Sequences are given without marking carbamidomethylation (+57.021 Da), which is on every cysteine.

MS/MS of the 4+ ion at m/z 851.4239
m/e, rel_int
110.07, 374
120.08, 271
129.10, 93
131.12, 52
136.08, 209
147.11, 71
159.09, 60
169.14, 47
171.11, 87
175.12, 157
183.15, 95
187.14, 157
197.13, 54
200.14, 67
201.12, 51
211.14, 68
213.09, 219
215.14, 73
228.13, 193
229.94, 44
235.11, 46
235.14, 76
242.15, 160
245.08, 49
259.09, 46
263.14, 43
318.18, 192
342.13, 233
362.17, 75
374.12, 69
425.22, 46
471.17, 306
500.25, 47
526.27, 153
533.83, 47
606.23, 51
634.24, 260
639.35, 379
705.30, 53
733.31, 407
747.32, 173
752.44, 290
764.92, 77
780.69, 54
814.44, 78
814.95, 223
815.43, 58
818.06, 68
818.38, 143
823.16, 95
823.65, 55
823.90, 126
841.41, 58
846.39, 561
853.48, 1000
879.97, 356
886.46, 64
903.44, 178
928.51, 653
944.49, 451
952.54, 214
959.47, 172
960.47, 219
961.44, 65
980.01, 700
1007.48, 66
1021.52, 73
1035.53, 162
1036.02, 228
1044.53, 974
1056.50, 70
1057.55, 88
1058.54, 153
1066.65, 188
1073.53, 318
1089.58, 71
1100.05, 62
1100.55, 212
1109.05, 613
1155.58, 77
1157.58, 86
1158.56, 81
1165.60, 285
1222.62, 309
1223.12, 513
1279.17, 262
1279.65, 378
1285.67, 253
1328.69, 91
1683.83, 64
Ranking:
1. IPDEEYVLNLEEAEMVRPGEHVTILTYSR	almost certain
Modifications: none; Molecular formula: C150H236N38O50S; Monoisotopic mass: 3401.6813 Da; Precursor mass error: -4.4 ppm
Assigned peaks:
175.12: y1 +R
425.22: y3 +YS
526.27: y4 +T
639.35: y5 +L
752.44: y6 +I
853.48: y7 +T
952.54: y8 +V
764.92: y13(2+)
814.44: y14(2+) +V
879.97: y15(2+) +M
944.49: y16(2+) +E
980.01: y17(2+) +A
1044.53: y18(2+) +E
1109.05: y19(2+) +E
1165.60: y20(2+) +L
1222.62: y21(2+) +N
1279.17: y22(2+) +L
1328.69: y23(2+) +V
823.16: y28(4+)
211.14: b2 +IP
747.32: b6
846.39: b7 +V
959.47: b8 +L
1073.53: b9 +N
1035.53: y18-18(2+)
1036.02: y18-17(2+)
1100.05: y19-18(2+)
1100.55: y19-17(2+)
1056.50: b9-17
1007.48: b17-17(2+)
183.15: a2
187.14: TI-28 internal
197.13: TI-18 internal
200.14: LN-28 internal
201.12: VT internal
213.09: PD internal
215.14: TI internal
228.13: LN internal
235.14: YV-28 internal
245.08: DE internal
259.09: EE internal
263.14: YV internal
342.13: PDE internal
374.12: DEE internal
471.17: PDEE internal
634.24: PDEEY internal
733.31: PDEEYV internal
110.07: imm(H)
136.08: imm(Y)
1223.12: y21(2+) 13C
Another precursor seems to contribute: AVFVDLEPTVIDEVR/2 at m/z 851.46, with b2 171.11, b3 318.18, y8 928.51, y9 1057.55, y11 1285.67

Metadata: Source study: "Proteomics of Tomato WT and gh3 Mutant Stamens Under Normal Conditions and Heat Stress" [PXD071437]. Organism of origin: Solanum lycopersicum. The sample: strain: Micro-Tom; material: stamens from 10 mm floral buds. Proteolysis: trypsin. The experiment used Q Exactive as its mass spectrometer.